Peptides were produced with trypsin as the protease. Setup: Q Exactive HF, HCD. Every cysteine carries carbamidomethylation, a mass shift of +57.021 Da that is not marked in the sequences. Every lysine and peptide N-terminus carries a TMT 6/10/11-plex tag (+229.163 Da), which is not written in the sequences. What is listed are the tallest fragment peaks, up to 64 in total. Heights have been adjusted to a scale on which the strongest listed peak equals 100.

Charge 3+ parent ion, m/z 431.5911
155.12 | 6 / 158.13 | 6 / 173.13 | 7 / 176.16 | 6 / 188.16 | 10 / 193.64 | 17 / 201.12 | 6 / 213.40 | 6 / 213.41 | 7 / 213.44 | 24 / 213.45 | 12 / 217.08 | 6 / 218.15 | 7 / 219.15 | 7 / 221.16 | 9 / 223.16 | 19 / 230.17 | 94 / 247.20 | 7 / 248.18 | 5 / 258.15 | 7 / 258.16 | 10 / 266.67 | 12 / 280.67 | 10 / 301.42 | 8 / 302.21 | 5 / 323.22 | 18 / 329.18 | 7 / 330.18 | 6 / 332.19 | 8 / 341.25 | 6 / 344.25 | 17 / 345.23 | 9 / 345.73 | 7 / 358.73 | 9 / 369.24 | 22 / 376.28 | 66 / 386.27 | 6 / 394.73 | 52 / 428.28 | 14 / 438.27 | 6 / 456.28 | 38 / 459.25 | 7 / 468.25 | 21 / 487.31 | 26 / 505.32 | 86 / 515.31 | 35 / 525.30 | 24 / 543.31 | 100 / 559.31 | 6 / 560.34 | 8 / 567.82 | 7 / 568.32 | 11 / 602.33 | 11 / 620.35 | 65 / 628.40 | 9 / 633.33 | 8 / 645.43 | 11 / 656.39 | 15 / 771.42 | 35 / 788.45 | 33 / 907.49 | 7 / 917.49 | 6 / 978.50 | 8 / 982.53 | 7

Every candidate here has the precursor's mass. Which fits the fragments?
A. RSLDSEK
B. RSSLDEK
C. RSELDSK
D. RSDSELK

Pick B, RSSLDEK. The b and y ions that match come to 9 for A, 12 for B, 7 for C and 6 for D.

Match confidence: firm, 99%
Assignments:
| m/z | ion |
|---|---|
| 376.28 | y1 |
| 505.32 | y2 |
| 620.35 | y3 |
| 907.49 | y6 |
| 386.27 | b1 |
| 193.64 | b1++ |
| 560.34 | b3 |
| 280.67 | b3++ |
| 788.45 | b5 |
| 394.73 | b5++ |
| 917.49 | b6 |
| 459.25 | b6++ |
| 487.31 | y2-H2O |
| 602.33 | y3-H2O |
| 456.28 | b2-NH3 |
| 543.31 | b3-NH3 |
| 656.39 | b4-NH3 |
| 771.42 | b5-NH3 |
| 173.13 | internal-SL-CO |
| 201.12 | internal-SL |
| 230.17 | intact tag |